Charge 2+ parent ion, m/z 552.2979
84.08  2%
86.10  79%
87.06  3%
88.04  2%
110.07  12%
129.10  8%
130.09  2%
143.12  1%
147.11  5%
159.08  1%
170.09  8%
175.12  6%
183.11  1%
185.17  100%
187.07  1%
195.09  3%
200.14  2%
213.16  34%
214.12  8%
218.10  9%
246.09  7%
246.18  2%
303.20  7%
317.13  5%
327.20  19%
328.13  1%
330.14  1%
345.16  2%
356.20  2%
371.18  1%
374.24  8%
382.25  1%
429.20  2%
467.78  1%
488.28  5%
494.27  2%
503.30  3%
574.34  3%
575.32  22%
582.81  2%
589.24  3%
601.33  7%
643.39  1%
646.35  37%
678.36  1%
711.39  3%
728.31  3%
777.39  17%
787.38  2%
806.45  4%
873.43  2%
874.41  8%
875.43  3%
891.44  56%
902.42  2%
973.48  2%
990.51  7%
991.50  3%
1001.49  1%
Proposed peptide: IVNMASNAGVK (near certain, 99%)
Modifications: none; Monoisotopic mass: 1102.5805 Da; Share of listed intensity explained: 84%; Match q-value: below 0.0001; Species: Frankia alni; Neutral mass: 1102.581 Da; Stretches of unproven order: none
Assigned peaks:
147.11: y1
246.18: y2
303.20: y3
374.24: y4
488.28: y5
575.32: y6
646.35: y7
777.39: y8
891.44: y9
990.51: y10
213.16: b2
327.20: b3
129.10: y1-H2O
130.09: y1-NH3
873.43: y9-H2O
874.41: y9-NH3
973.48: y10-NH3
185.17: a2
159.08: int. AS
214.12: int. VN
218.10: int. NM-CO
246.09: int. NM
317.13: int. NMA
330.14: int. SNAG
345.16: int. VNM
84.08: K-NH3 immonium
86.10: L/I immonium
87.06: N immonium

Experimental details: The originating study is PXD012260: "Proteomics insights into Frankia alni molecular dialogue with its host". Sample species: Frankia alni ACN14a. Sample conditions: strain: ACN14a. Cleaved with trypsin. Spectra were acquired on Q Exactive.